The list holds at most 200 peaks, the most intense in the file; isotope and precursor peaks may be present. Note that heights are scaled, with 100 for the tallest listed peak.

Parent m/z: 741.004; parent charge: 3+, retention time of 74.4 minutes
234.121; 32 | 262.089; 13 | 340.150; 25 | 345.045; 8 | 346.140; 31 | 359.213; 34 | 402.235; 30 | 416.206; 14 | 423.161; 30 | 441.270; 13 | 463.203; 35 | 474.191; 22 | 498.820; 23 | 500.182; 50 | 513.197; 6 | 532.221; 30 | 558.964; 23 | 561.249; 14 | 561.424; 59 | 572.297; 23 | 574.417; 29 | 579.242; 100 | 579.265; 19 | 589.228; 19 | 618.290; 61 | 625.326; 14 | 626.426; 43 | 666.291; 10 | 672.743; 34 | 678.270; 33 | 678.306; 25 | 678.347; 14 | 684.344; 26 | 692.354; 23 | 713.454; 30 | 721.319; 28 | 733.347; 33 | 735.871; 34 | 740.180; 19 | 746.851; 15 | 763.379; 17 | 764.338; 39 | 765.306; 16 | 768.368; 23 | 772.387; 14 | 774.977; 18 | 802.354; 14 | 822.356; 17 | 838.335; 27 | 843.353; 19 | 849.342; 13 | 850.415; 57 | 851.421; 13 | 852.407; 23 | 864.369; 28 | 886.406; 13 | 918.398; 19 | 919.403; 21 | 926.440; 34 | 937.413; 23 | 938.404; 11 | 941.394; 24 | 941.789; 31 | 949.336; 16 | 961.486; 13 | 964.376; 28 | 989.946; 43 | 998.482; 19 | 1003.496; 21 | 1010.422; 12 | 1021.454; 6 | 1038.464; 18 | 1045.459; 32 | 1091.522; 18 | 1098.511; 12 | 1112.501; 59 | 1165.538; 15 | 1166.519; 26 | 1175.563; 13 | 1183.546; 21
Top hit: GM[Oxidation]GVVSAFGDTADFSAISEDTK (strong)
PTMs: oxidation on M2
Formula: C94H145N23O37S
Calculated monoisotopic mass: 2219.9892 Da
Bonds covered: 9 of 21
Order not shown by the fragments: G1-G3, V4-A7, F8-D10, D13-F14, S18-K22
Assignments:
b7 618.290
y10 1112.501
y8 850.415
y11-17 1166.519
b10 937.413
y6 692.354
b10-18 919.403
y11 1183.546
y5 579.265
b11 1038.464
y7 763.379
y11-18 1165.538
y5-18 561.249
y15^2 802.354
b3 262.089
y8 13C 851.421

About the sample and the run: Protein cleavage by trypsin. Instrument: timsTOF Pro.